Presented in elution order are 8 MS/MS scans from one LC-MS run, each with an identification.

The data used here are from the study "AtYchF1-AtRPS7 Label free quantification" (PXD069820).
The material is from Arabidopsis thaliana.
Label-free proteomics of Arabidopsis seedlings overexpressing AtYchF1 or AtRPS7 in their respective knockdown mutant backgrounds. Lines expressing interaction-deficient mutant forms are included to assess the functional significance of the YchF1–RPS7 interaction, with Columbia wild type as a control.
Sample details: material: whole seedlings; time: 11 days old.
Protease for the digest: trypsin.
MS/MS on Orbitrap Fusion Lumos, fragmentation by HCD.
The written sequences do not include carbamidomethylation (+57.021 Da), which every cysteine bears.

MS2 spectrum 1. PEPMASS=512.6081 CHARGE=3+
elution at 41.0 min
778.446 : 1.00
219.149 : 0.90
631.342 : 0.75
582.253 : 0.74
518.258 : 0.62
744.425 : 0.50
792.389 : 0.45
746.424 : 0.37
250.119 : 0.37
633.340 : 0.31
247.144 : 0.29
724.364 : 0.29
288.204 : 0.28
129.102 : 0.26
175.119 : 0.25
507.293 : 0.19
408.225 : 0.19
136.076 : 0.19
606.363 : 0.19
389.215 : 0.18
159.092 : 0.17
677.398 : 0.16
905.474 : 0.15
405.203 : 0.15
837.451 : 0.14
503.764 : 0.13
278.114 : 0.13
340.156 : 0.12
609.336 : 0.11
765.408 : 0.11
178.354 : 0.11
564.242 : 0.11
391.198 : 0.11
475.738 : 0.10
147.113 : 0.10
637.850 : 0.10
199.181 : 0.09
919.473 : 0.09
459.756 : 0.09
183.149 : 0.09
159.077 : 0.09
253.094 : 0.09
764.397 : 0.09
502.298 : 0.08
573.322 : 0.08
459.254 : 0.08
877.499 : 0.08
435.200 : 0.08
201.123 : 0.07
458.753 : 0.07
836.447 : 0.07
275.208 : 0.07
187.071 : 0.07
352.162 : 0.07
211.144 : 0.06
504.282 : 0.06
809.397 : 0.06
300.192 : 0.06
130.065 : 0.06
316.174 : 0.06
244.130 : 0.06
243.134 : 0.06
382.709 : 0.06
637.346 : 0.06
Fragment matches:
y1	175.119
y3	389.215
y4	518.258
y5	631.342
y5++	316.174
y6	744.425
b2	253.094
b3	352.162
b5	582.253
b6++	340.156
b7	792.389
b8	905.474
b4-H2O	435.200
b5-H2O	564.242
a7	764.397
Assignment: HDVTEPLLIEVDR (0.99)

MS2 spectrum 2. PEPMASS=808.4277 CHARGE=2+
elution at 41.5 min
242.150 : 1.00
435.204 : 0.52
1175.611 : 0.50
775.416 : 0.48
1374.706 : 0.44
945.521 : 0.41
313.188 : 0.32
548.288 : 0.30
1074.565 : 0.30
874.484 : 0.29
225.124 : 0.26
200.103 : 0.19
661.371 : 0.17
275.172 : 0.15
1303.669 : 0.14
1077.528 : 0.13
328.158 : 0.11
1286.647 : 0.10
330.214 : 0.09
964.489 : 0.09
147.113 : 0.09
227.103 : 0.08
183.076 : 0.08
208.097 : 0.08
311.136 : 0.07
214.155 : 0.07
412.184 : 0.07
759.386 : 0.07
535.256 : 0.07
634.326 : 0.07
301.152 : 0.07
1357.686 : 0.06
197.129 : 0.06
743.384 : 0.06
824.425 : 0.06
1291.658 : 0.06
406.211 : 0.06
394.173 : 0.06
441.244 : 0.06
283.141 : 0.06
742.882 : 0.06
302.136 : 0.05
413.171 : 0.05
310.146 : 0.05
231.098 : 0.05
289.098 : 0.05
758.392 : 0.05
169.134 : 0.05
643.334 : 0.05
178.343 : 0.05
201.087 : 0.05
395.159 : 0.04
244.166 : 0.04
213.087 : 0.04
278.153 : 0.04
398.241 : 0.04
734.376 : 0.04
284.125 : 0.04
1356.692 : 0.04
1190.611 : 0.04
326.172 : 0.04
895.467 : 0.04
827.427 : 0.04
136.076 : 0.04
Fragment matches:
y1	147.113
y3	275.172
y4	435.204
y5	548.288
y6	661.371
y7	775.416
y8	874.484
y9	945.521
y10	1074.565
y11	1175.611
y12	1303.669
y13	1374.706
b2	242.150
b3	313.188
b4	441.244
y7-NH3	758.392
y12-NH3	1286.647
y12-H2O++	643.334
y13-H2O	1356.692
y13-NH3	1357.686
y14-H2O++	742.882
b2-NH3	225.124
a2	214.155
EA-H2O internal	183.076
QA internal	200.103
EA internal	201.087
TE-H2O internal	213.087
TE internal	231.098
AQT-H2O internal	283.141
TEA-H2O internal	284.125
CGA internal	289.098
AQT internal	301.152
TEA internal	302.136
AVNL internal	398.241
y14-H2O++ isotope	743.384
Assignment: LQAQTEAVNLLCGAK (0.99)

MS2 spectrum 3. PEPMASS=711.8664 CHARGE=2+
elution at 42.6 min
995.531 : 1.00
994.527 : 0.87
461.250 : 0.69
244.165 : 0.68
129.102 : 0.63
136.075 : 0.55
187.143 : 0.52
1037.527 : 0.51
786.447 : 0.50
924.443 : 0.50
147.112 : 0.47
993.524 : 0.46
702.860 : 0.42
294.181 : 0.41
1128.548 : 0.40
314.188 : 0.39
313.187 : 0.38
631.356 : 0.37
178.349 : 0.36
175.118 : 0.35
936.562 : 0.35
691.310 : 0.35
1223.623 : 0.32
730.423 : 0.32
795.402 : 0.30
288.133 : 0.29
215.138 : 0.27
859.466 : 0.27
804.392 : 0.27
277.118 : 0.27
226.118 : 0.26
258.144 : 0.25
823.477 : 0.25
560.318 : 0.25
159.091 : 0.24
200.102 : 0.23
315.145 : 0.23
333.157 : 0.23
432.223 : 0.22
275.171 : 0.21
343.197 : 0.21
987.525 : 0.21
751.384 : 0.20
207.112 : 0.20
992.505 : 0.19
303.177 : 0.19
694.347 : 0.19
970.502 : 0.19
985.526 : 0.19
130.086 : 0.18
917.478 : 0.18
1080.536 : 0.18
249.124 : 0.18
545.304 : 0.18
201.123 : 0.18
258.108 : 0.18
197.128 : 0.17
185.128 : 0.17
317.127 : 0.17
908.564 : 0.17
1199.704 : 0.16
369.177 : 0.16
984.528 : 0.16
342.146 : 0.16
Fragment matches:
y1	175.118
y2	303.177
y3	432.223
y4	545.304
y6	795.402
y7	924.443
y8	1037.527
y10	1223.623
b2	200.102
b4-NH3	369.177
parent-H2O++	702.860
immonium Y	136.075
Assignment: QASVLESYLEQR (0.99)
Apparently also in the isolation window: ASFEQEVAVWQK [z=2] - y1 147.112, y2 275.171, y3 461.250, y4 560.318, y5 631.356, y6 730.423, y7 859.466, y8 987.525

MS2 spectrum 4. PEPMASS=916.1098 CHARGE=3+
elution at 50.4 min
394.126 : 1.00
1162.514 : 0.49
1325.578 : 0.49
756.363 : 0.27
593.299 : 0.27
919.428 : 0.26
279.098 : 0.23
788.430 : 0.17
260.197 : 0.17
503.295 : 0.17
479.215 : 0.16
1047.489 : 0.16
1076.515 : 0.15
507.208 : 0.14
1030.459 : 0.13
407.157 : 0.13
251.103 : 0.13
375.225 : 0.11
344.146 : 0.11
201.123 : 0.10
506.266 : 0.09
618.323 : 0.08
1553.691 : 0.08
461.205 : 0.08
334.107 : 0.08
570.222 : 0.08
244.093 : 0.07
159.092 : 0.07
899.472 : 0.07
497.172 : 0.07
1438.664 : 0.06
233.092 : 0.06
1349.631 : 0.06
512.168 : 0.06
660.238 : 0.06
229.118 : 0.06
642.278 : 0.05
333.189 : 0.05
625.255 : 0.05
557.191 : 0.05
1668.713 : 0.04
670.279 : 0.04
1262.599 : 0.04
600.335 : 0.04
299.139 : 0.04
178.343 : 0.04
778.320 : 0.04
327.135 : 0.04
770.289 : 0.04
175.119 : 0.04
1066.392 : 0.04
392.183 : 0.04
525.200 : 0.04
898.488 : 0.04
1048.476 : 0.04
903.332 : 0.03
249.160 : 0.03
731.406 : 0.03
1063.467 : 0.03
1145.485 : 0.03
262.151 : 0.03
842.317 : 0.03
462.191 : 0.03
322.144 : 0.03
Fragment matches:
y1	175.119
y2	262.151
y3	333.189
y5	503.295
y6	618.323
y7	731.406
y8	788.430
y10	1076.515
y11	1262.599
y12	1349.631
b6	600.335
immonium W	159.092
Assignment: VDKGLSPLAGSNEESWCQGLDGLASR (0.90)
Apparently also in the isolation window: YDDLYDQYYSMDIK [z=2] - y2 260.197, b2 279.098, y3 375.225, b3 394.126, y4 506.266, b4 507.208, y5 593.299, y6 756.363, y7 919.428, y8 1047.489, y9 1162.514, y10 1325.578, y11 1438.664, y12 1553.691, y13 1668.713

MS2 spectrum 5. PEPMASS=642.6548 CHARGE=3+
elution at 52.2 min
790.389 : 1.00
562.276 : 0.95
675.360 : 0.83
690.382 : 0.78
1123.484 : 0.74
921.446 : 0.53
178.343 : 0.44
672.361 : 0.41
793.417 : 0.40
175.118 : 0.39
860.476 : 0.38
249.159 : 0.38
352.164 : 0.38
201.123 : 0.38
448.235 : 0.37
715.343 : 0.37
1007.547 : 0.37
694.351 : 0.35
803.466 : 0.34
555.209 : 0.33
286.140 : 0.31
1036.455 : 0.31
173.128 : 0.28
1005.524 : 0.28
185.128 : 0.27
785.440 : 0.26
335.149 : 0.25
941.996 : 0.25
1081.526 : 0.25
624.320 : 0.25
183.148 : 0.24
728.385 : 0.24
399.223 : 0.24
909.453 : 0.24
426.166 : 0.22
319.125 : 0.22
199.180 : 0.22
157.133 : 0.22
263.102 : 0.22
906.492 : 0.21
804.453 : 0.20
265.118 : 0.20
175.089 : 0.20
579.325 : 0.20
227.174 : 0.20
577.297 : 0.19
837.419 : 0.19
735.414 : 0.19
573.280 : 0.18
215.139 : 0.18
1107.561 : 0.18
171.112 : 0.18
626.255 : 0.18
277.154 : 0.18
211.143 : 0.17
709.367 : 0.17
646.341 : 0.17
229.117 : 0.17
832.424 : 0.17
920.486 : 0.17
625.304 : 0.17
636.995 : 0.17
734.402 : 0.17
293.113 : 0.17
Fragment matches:
y1	175.118
y2	335.149
y3	448.235
y4	562.276
y5	675.360
y6	790.389
y8	1036.455
y9	1123.484
b5	577.297
b6	690.382
b7	803.466
b9	1005.524
DGL internal	286.140
DGLL internal	399.223
Assignment: YKDGLLISDMDLNLCR (0.99)

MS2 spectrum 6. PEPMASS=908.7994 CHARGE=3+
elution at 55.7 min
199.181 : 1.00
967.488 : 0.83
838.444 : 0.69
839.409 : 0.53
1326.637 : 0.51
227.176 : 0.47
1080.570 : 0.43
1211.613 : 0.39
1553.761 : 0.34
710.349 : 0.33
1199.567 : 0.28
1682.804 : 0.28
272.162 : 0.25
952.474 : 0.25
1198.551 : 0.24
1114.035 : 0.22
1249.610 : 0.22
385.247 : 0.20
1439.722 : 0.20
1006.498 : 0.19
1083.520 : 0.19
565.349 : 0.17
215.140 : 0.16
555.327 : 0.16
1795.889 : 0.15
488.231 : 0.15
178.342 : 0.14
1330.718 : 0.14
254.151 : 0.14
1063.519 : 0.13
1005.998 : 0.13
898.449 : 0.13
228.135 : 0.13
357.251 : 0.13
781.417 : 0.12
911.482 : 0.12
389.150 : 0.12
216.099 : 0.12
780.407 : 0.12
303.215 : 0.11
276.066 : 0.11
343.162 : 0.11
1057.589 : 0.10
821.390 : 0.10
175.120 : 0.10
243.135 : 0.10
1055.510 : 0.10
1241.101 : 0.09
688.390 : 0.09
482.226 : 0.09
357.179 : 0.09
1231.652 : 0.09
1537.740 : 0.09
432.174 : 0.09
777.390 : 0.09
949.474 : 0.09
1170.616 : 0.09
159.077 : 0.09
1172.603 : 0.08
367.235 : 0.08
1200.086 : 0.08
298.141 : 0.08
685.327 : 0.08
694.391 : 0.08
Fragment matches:
y2	303.215
y4	565.349
y5	694.391
y6	781.417
y7	838.444
y8	967.488
y9	1080.570
y10	1211.613
y11	1326.637
y12	1439.722
y13	1553.761
y13++	777.390
y14	1682.804
y15	1795.889
y15++	898.449
y17++	1005.998
y18++	1063.519
y19++	1114.035
y22++	1249.610
b2	227.176
b4	385.247
y8-H2O	949.474
y22-NH3++	1241.101
b4-H2O	367.235
b9-H2O	911.482
a2	199.181
a4	357.251
TG internal	159.077
LT internal	215.140
SQ internal	216.099
NL internal	228.135
LE internal	243.135
LTG-H2O internal	254.151
LTG internal	272.162
NLD internal	343.162
LEN internal	357.179
TDSQ internal	432.174
y17++ isotope	1006.498
Assignment: ILTGLTDSQLENLDMIEGSEYVRK (0.99)

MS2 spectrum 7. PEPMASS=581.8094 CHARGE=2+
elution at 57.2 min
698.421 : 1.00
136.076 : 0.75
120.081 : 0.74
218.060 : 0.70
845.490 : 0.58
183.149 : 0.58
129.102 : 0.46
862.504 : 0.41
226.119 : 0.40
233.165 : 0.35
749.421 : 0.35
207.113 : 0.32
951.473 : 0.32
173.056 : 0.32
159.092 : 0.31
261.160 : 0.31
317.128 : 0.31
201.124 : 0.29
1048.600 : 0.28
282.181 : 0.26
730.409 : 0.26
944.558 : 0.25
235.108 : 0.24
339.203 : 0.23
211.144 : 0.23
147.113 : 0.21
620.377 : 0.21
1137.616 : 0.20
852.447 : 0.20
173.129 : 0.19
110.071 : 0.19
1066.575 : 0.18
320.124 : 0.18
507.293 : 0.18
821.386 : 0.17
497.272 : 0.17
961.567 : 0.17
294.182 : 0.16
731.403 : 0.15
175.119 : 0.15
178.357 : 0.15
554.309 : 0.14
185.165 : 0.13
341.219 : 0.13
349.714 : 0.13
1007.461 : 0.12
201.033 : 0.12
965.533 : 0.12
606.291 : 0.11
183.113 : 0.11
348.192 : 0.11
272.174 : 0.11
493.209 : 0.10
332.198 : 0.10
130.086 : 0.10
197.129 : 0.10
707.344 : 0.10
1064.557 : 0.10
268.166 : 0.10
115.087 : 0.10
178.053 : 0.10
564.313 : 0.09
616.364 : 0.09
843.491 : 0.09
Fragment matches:
y1	147.113
y5	616.364
y6	730.409
y7	843.491
b2	173.056
b3	320.124
y1-H2O	129.102
y1-NH3	130.086
immonium F	120.081
Assignment: GDFINDLIQK (0.90)
Apparently also in the isolation window: ISVLELGGVFK [z=2] - b2 201.124, y2 294.182, y5 507.293, y6 620.377, y7 749.421, y8 862.504, y9 961.567, y10 1048.600

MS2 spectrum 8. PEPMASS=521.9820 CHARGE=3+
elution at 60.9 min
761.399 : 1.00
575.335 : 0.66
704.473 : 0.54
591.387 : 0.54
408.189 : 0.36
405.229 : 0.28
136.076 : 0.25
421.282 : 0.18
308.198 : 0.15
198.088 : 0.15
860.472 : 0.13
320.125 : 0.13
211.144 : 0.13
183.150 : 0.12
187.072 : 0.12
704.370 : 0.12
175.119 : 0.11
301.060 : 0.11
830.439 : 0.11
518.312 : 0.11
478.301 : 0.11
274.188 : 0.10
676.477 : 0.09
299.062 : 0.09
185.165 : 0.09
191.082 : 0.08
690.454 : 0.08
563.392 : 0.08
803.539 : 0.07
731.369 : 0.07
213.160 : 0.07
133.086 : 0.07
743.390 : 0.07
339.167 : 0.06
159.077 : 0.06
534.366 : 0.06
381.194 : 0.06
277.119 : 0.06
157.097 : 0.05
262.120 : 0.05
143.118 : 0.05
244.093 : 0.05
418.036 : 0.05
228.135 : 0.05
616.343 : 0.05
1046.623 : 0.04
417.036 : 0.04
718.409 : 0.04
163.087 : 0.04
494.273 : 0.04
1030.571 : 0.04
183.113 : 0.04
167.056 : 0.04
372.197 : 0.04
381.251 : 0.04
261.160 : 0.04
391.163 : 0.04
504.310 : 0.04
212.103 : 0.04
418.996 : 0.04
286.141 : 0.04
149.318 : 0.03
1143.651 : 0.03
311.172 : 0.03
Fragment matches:
y1	175.119
y2	274.188
y3	405.229
y4	518.312
y5	575.335
y7	761.399
y8	860.472
y10	1030.571
y11	1143.651
b2	211.144
b3	308.198
b4	421.282
b5	534.366
b6	591.387
b7	704.473
b8	803.539
b11	1046.623
y7-H2O	743.390
y7-H2O++	372.197
a2	183.150
a6	563.392
a7	676.477
VG internal	157.097
GE-CO internal	159.077
IV-CO internal	185.165
GE internal	187.072
IV internal	213.160
GEG internal	244.093
VGE internal	286.141
PIIG internal	381.251
PPIIG internal	478.301
Assignment: IPPIIGIVGEGLMVR (0.99)